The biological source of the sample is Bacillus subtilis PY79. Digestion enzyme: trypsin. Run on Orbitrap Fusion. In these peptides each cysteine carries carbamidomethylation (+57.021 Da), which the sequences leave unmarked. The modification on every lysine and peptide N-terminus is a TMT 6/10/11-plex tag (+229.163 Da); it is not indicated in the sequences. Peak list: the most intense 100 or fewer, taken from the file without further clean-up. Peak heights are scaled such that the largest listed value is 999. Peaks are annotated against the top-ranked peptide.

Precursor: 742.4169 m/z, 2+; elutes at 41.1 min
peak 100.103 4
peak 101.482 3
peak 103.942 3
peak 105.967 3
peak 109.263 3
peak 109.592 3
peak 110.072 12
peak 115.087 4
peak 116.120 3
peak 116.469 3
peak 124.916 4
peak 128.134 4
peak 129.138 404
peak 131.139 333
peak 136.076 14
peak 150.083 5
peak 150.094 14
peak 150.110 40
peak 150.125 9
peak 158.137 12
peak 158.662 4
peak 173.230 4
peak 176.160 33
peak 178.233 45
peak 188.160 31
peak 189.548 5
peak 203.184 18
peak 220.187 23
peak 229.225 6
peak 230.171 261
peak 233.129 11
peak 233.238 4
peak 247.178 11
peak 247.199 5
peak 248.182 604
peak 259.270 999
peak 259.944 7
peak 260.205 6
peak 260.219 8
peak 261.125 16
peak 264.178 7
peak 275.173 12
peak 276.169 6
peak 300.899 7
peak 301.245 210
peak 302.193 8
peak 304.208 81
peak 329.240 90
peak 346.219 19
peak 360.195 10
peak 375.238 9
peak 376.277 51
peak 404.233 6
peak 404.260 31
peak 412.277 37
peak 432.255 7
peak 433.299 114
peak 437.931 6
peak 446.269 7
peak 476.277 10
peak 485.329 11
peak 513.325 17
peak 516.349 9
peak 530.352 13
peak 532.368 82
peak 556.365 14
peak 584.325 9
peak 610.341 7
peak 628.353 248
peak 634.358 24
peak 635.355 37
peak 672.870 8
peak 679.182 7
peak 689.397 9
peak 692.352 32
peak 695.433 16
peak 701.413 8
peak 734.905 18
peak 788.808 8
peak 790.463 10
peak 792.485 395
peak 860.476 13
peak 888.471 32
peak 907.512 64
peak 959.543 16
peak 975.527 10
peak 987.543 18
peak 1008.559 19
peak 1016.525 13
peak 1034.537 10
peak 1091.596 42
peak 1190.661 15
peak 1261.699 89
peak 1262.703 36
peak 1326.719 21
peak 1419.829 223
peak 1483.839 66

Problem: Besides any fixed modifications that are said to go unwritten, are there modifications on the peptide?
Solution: Yes, this peptide carries oxidation on M2.

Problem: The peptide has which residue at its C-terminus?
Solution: K (lysine).

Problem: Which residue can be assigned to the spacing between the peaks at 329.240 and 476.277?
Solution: Difference 147.037, in line with methionine (M) with oxidation (residue mass 147.035).

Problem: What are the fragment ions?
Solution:
| m/z | ion |
|---|---|
| 128.13 | reporter ion |
| 129.14 | reporter ion |
| 131.14 | reporter ion |
| 136.08 | immonium Y |
| 230.17 | whole tag |
| 301.25 | a1 |
| 329.24 | b1 |
| 360.20 | internal PYV |
| 376.28 | y1 |
| 412.28 | b2-CH4SO |
| 433.30 | y2 |
| 476.28 | b2 |
| 513.33 | b3-CH4SO |
| 532.37 | y3 |
| 628.35 | b4-CH4SO |
| 692.35 | b4 |
| 695.43 | y4 |
| 792.49 | y5 |
| 888.47 | b6-CH4SO |
| 907.51 | y6 |
| 987.54 | b7-CH4SO |
| 1008.56 | y7 |
| 1091.60 | y8-CH4SO |
| 1483.84 | precursor |

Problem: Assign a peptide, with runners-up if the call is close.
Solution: VM(ox)TDPYVGK - 99%

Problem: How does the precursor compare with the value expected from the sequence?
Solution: The calculated m/z comes out at 742.4152, for an error of +2.3 ppm.

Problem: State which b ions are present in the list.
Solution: b1, b2 and b4.

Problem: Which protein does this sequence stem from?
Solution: Elongation factor G (fusA, P80868), residues 315 to 323.